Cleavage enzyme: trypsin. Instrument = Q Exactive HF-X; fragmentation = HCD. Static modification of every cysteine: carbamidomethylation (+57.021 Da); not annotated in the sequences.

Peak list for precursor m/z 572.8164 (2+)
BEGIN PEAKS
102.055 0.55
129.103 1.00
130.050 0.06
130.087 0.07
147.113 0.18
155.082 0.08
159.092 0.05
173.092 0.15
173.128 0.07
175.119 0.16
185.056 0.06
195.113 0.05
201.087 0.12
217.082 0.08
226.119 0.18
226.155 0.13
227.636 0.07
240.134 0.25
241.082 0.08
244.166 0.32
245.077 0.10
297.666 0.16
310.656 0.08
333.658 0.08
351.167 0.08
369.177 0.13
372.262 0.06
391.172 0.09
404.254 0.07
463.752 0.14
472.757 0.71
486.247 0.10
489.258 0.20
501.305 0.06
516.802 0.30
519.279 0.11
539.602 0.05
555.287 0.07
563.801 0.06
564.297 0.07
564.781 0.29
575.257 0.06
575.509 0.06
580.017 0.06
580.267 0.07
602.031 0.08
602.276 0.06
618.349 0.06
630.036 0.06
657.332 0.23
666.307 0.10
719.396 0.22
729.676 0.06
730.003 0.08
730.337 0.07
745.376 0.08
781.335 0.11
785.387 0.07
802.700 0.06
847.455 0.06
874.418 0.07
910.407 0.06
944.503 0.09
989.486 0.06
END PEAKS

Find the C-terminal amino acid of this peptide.
The residue is lysine (K).

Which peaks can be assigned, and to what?
147.113 is y1; 404.254 is y4; 519.279 is y5; 618.349 is y6; 719.396 is y7; 847.455 is y8; 944.503 is y9; 472.757 is y9(2+); 129.103 is y1-18; 130.087 is y1-17; 463.752 is y9-18(2+); 173.128 is a2; 564.297 is precursor-17(2+)

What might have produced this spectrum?
LSPQTVN(deam)SVAK 0.98

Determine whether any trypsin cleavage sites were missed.
None present.

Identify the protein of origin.
Sorcin (Sri, Q6P069), residues 136 to 146.

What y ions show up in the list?
y1, y4, y5, y6, y7, y8 and y9.

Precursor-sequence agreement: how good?
Theoretical m/z = 572.8141, thus error = +4.1 ppm.